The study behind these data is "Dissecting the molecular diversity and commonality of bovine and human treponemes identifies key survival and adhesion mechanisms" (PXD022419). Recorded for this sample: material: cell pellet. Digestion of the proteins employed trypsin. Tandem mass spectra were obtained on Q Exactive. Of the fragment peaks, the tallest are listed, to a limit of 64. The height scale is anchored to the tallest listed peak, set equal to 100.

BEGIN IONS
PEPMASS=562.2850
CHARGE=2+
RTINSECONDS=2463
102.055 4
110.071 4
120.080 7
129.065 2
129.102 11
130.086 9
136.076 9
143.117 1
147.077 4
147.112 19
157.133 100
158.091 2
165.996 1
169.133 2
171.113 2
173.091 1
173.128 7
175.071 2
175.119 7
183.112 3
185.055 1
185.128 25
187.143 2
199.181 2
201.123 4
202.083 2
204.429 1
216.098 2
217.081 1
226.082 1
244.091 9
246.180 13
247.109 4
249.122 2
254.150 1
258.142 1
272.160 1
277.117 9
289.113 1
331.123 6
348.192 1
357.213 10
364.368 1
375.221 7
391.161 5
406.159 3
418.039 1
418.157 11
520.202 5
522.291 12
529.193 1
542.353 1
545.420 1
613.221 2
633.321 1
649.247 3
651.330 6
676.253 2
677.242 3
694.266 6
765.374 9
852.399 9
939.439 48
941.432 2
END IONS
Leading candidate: ALSSNEFEVK - near certain, 99%
Elemental formula: C49H78N12O18 | Monoisotopic mass: 1122.5557 Da | Matched intensity: 85% | Bond coverage: 8 of 9 | Protein: Lipoprotein (HMPREF9195_01444, A0AA87NQL0) | Position in protein: 539-548 | Order not shown by the fragments: A1-L2
Labelled peaks: {"102.055": "immonium E", "120.080": "immonium F", "129.102": "y(1)-H2O", "130.086": "y(1)-NH3", "147.077": "int SS-CO", "147.112": "y(1)", "157.133": "a(2)", "173.128": "int LS-CO", "175.071": "int SS", "183.112": "int LS-H2O", "185.128": "b(2)", "201.123": "int LS", "202.083": "int SN", "216.098": "int NE-CO", "226.082": "int NE-H2O", "244.091": "int NE", "246.180": "y(2)", "249.122": "int EF-CO", "254.150": "b(3)-H2O", "272.160": "b(3)", "277.117": "int EF", "289.113": "int SSN", "331.123": "int SNE", "357.213": "y(3)-H2O", "375.221": "y(3)", "391.161": "int NEF", "406.159": "int EFE", "418.157": "int SSNE", "520.202": "int NEFE", "522.291": "y(4)", "633.321": "y(5)-H2O", "651.330": "y(5)", "765.374": "y(6)", "852.399": "y(7)", "939.439": "y(8)"}